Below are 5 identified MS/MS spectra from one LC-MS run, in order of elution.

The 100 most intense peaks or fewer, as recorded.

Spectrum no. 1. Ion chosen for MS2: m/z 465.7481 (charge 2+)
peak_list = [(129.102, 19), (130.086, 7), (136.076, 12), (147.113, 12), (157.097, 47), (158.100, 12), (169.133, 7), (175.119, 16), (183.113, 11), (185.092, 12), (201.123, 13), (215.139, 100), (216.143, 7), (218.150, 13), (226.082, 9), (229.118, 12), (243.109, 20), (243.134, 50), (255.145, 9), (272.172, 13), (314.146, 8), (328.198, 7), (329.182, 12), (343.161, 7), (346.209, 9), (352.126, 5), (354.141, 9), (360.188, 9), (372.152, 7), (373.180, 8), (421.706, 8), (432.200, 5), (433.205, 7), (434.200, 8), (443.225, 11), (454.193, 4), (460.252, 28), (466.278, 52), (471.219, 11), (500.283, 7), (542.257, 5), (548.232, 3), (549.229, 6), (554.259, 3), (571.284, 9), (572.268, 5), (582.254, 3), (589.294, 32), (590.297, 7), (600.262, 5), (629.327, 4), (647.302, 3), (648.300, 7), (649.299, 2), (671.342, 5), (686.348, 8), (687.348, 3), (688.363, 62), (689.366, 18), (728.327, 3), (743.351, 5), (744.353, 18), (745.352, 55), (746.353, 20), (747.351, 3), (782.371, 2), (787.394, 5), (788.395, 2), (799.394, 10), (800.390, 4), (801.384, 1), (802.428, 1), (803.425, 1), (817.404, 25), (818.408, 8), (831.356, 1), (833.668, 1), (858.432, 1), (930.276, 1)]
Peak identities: 147.113 y1, 218.150 y2, 346.209 y3, 460.252 y4, 589.294 y5, 688.363 y6, 817.404 y7, 243.134 b2, 129.102 y1-H2O, 130.086 y1-NH3, 201.123 y2-NH3, 328.198 y3-H2O, 329.182 y3-NH3, 443.225 y4-NH3, 571.284 y5-H2O, 572.268 y5-NH3, 671.342 y6-NH3, 799.394 y7-H2O, 215.139 a2, 229.118 int. EV, 243.109 int. NQ, 314.146 int. NQA, 343.161 int. VEN, 354.141 int. ENQ-H2O, 372.152 int. ENQ, 471.219 int. VENQ, 216.143 a2 13C, 590.297 y5 13C, 689.366 y6 13C, 818.408 y7 13C
Candidate peptides:
- LEVENQAK (very high, 99%)

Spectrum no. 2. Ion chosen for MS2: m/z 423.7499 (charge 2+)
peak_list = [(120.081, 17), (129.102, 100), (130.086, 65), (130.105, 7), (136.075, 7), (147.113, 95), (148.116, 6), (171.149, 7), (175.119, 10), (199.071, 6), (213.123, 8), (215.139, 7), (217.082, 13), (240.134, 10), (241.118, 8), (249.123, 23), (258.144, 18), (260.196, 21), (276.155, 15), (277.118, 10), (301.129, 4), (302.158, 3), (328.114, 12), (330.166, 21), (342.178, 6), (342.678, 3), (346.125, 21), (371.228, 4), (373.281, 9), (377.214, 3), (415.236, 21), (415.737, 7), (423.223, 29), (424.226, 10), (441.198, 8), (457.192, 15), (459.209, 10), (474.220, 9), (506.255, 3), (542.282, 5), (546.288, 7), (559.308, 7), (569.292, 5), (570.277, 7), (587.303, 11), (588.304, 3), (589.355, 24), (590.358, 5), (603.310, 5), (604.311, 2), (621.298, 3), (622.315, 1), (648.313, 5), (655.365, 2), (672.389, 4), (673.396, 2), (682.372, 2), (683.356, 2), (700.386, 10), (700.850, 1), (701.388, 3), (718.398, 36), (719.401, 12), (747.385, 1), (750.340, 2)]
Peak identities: 147.113 y1, 260.196 y2, 373.281 y3, 589.355 y5, 718.398 y6, 258.144 b2, 474.220 b4, 587.303 b5, 700.386 b6, 129.102 y1-H2O, 130.086 y1-NH3, 240.134 b2-H2O, 241.118 b2-NH3, 457.192 b4-NH3, 569.292 b5-H2O, 570.277 b5-NH3, 682.372 b6-H2O, 683.356 b6-NH3, 559.308 a5, 672.389 a6, 415.236 parent-NH3^2, 199.071 int. ES-H2O, 217.082 int. ES, 328.114 int. ESE-H2O, 330.166 int. SEL, 346.125 int. ESE, 459.209 int. ESEL, 130.105 y1-H2O 13C, 148.116 y1 13C, 415.737 parent-NH3^2 13C, 588.304 b5 13C, 590.358 y5 13C, 673.396 a6 13C, 701.388 b6 13C, 719.401 y6 13C
Candidate peptides:
- KESELLK (very high, 99%)

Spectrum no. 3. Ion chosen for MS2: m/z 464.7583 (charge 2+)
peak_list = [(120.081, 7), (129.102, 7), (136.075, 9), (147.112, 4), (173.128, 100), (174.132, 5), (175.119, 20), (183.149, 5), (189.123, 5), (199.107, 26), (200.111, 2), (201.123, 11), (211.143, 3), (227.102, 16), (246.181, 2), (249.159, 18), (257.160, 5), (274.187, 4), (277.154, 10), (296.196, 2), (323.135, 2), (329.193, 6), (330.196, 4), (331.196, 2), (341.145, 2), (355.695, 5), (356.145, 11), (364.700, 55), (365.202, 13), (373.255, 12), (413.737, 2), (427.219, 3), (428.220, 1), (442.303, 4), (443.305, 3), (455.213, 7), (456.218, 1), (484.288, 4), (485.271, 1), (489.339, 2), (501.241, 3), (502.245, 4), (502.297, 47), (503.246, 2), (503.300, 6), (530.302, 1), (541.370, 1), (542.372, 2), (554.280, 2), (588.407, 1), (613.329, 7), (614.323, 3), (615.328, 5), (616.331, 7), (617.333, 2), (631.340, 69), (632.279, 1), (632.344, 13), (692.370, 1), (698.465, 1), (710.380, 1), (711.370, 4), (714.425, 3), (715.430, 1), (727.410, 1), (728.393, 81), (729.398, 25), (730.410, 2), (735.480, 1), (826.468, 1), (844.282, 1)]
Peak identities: 175.119 y1, 274.187 y2, 373.255 y3, 502.297 y4, 631.340 y5, 728.393 y6, 364.700 y6^2, 201.123 b2, 427.219 b4, 257.160 y2-NH3, 484.288 y4-H2O, 485.271 y4-NH3, 613.329 y5-H2O, 710.380 y6-H2O, 711.370 y6-NH3, 355.695 y6-H2O^2, 173.128 a2, 183.149 int. LP-CO, 199.107 int. PE-CO, 211.143 int. LP, 227.102 int. PE, 356.145 int. PEE, 455.213 int. PEEV, 554.280 int. PEEVV, 174.132 a2 13C, 200.111 int. PE-CO 13C, 365.202 y6^2 13C, 428.220 b4 13C, 456.218 int. PEEV 13C, 503.300 y4 13C, 632.344 y5 13C, 729.398 y6 13C
Candidate peptides:
- SLPEEVVR (very high, 99%)

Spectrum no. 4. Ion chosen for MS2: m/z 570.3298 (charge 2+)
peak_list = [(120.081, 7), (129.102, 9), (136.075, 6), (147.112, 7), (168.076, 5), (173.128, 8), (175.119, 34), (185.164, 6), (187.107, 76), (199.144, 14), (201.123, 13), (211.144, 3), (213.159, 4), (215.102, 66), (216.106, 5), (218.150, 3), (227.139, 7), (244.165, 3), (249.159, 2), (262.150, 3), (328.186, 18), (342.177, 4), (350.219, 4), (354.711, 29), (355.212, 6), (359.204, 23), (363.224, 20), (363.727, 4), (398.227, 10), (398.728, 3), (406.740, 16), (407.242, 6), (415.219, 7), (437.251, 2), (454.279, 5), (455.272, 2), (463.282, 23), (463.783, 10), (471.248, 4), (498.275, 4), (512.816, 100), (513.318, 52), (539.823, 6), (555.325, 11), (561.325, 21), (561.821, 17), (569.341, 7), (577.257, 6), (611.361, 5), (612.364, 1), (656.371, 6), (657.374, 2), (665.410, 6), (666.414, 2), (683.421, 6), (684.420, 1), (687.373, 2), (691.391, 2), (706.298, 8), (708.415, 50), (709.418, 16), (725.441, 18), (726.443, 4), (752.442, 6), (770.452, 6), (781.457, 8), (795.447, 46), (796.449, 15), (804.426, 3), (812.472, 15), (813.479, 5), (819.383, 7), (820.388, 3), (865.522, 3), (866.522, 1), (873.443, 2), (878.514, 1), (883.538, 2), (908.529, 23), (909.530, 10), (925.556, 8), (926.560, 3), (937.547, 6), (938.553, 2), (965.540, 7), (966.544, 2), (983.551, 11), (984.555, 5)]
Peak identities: 175.119 y1, 262.150 y2, 359.204 y3, 725.441 y6, 363.224 y6^2, 812.472 y7, 406.740 y7^2, 925.556 y8, 463.282 y8^2, 512.816 y9^2, 215.102 b2, 328.186 b3, 415.219 b4, 781.457 b7, 878.514 b8, 965.540 b9, 342.177 y3-NH3, 498.275 y4-NH3, 611.361 y5-NH3, 708.415 y6-NH3, 354.711 y6-NH3^2, 795.447 y7-NH3, 398.227 y7-NH3^2, 908.529 y8-NH3, 454.279 y8-H2O^2, 187.107 a2, 937.547 a9, 561.325 parent-H2O^2, 173.128 int. LS-CO, 185.164 int. VL-CO, 201.123 int. LS, 211.144 int. PL, 213.159 int. VL, 216.106 b2 13C, 355.212 y6-NH3^2 13C, 363.727 y6^2 13C, 398.728 y7-NH3^2 13C, 407.242 y7^2 13C, 463.783 y8^2 13C, 513.318 y9^2 13C, 612.364 y5-NH3 13C, 709.418 y6-NH3 13C, 726.443 y6 13C, 796.449 y7-NH3 13C, 813.479 y7 13C, 909.530 y8-NH3 13C, 926.560 y8 13C, 938.553 a9 13C, 966.544 b9 13C
Candidate peptides:
- DVLSPLRPSR (very high, 99%)

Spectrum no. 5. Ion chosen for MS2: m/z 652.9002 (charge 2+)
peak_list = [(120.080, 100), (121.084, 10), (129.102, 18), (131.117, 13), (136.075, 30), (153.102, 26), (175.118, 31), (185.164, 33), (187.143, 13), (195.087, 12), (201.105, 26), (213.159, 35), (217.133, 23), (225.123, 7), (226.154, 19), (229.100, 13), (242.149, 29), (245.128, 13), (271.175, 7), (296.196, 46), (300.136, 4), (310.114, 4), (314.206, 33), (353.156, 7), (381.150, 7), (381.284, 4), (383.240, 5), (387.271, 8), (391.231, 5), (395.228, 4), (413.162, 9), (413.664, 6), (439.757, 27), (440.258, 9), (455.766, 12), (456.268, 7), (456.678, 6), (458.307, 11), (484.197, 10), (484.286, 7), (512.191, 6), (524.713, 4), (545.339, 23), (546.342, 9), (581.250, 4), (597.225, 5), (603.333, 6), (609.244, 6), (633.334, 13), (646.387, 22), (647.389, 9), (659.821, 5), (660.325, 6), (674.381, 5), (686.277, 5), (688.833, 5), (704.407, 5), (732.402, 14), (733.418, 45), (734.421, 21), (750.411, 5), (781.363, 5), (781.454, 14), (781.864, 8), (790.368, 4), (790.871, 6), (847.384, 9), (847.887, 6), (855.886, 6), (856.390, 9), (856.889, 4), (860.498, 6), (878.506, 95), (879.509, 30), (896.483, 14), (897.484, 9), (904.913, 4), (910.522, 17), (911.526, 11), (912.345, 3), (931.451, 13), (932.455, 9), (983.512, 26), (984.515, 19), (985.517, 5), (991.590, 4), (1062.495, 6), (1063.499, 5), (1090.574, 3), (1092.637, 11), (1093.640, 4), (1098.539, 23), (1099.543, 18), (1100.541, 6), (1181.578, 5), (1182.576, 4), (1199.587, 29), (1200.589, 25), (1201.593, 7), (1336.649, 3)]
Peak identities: 383.240 y3, 484.286 y4, 781.454 y7, 391.231 y7^2, 878.506 y8, 439.757 y8^2, 991.590 y9, 1092.637 y10, 213.159 b2, 314.206 b3, 129.102 y1-H2O, 860.498 y8-H2O, 296.196 b3-H2O, 185.164 a2, 395.228 int. IPPS, 633.334 int. PPSITH, 440.258 y8^2 13C, 879.509 y8 13C, 1093.640 y10 13C
Candidate peptides:
- IVTIPPSITHVK (very high, 99%)
Likely also present: FPMADGHTDSYSTSAVLR (3+, m/z 652.30): 175.118 y1, 245.128 b2, 387.271 y3, 458.307 y4, 545.339 y5, 646.387 y6, 733.418 y7, 896.483 y8, 983.512 y9, 1098.539 y10, 1199.587 y11, 1336.649 y12

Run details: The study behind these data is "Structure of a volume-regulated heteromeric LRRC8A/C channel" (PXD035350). Species in the dataset: Homo sapiens and Mus musculus. Digestion was done with trypsin. MS used: Orbitrap Exploris 480.